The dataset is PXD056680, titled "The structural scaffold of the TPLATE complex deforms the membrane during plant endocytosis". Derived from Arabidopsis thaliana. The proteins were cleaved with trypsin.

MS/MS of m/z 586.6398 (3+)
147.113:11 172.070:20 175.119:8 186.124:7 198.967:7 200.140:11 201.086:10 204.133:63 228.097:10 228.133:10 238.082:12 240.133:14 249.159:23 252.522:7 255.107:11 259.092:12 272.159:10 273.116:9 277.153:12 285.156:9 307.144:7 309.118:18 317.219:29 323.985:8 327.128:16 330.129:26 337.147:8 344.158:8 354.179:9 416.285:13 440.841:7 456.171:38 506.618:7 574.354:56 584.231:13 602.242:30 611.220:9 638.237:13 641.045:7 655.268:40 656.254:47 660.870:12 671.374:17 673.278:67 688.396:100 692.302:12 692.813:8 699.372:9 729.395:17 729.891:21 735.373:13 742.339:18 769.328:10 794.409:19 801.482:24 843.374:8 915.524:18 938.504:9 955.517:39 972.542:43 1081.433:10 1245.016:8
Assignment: (cam)-QSAEEAIGNLNGTVIGK [medium, 65%]
Identified fragments: y7 = 688.396, b6 = 673.278, y2 = 204.133, y6 = 574.354, b6-NH3 = 656.254, y10 = 972.542, b6-H2O = 655.268, y10-NH3 = 955.517, b4-NH3 = 456.171, b5 = 602.242, y3 = 317.219, int. AEE = 330.129, y8 = 801.482, int. GN = 172.070, y9 = 915.524, y7-NH3 = 671.374, b3-NH3 = 327.128, y4 = 416.285, b5-H2O = 584.231, int. EE = 259.092, b2-H2O = 255.107, y1 = 147.113, int. NL-CO = 200.140, int. AE = 201.086, b7-NH3 = 769.328, int. NL = 228.133, y14-NH3^2+ = 699.372, int. IGN = 285.156, b2 = 273.116, b8 = 843.374, b3 = 344.158, y2-H2O = 186.124